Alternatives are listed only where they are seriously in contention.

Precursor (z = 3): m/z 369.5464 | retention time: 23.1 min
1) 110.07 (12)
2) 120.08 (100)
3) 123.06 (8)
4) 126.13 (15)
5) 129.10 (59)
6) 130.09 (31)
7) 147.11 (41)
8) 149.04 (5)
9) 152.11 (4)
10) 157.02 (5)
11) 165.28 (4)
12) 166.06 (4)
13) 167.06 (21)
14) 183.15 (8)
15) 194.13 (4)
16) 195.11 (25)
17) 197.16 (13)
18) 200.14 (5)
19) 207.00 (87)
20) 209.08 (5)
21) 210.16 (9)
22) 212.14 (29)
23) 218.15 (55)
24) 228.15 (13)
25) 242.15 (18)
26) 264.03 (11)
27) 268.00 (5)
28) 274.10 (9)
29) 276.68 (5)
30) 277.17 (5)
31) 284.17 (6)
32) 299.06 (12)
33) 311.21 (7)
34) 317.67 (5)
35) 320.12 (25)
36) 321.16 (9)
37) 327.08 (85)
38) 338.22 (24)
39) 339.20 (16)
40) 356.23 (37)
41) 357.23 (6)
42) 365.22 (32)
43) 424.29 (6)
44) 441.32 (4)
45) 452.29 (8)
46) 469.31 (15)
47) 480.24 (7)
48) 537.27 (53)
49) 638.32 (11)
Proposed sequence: KVQLTGDFAK, probability 99%
Calculated monoisotopic mass: 1105.6132 Da | Matched intensity: 57% | Cleavages seen: 6 of 9 | Measured neutral mass: 1105.617 Da
Assignments:
1) 110.07 (12) <unassigned>
2) 120.08 (100) <imm. F>
3) 123.06 (8) <unassigned>
4) 126.13 (15) <unassigned>
5) 129.10 (59) <y1-18>
6) 130.09 (31) <y1-17>
7) 147.11 (41) <y1>
8) 149.04 (5) <unassigned>
9) 152.11 (4) <unassigned>
10) 157.02 (5) <unassigned>
11) 165.28 (4) <unassigned>
12) 166.06 (4) <unassigned>
13) 167.06 (21) <unassigned>
14) 183.15 (8) <unassigned>
15) 194.13 (4) <unassigned>
16) 195.11 (25) <unassigned>
17) 197.16 (13) <unassigned>
18) 200.14 (5) <y2-18>
19) 207.00 (87) <unassigned>
20) 209.08 (5) <unassigned>
21) 210.16 (9) <b2-18>
22) 212.14 (29) <unassigned>
23) 218.15 (55) <y2>
24) 228.15 (13) <unassigned>
25) 242.15 (18) <internal QL>
26) 264.03 (11) <unassigned>
27) 268.00 (5) <unassigned>
28) 274.10 (9) <internal TGD>
29) 276.68 (5) <b5-18^2+>
30) 277.17 (5) <b5-17^2+>
31) 284.17 (6) <unassigned>
32) 299.06 (12) <unassigned>
33) 311.21 (7) <unassigned>
34) 317.67 (5) <unassigned>
35) 320.12 (25) <internal GDF>
36) 321.16 (9) <unassigned>
37) 327.08 (85) <unassigned>
38) 338.22 (24) <b3-18>
39) 339.20 (16) <b3-17>
40) 356.23 (37) <b3>
41) 357.23 (6) <unassigned>
42) 365.22 (32) <y3>
43) 424.29 (6) <unassigned>
44) 441.32 (4) <a4>
45) 452.29 (8) <b4-17>
46) 469.31 (15) <b4>
47) 480.24 (7) <unassigned>
48) 537.27 (53) <y5>
49) 638.32 (11) <y6>

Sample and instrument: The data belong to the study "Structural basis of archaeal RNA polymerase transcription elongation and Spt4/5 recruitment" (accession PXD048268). The biological material was derived from Pyrococcus furiosus. Structure-function study of archaeal RNA polymerase and Spt4/5 in Pyrococcus furiosus. Affinity purification-mass spectrometry compared His-tagged RNA polymerase (rpoD-tagged strain) pulldowns with a His-tag-only control strain to identify interacting proteins, four replicates each. Experimental condition: strain: HisOnly; material: His-tag affinity eluate from cell lysate; genotype: plasmid expressing 6xHis-tag only; treatment: pulldown bait: His-tag only (control); time: 12 hours growth; medium: half-strength SME with yeast extract, peptone, pyruvate; setting: 95 °C, anaerobic. Cleaved with trypsin. Tandem mass spectra were obtained on Q Exactive HF.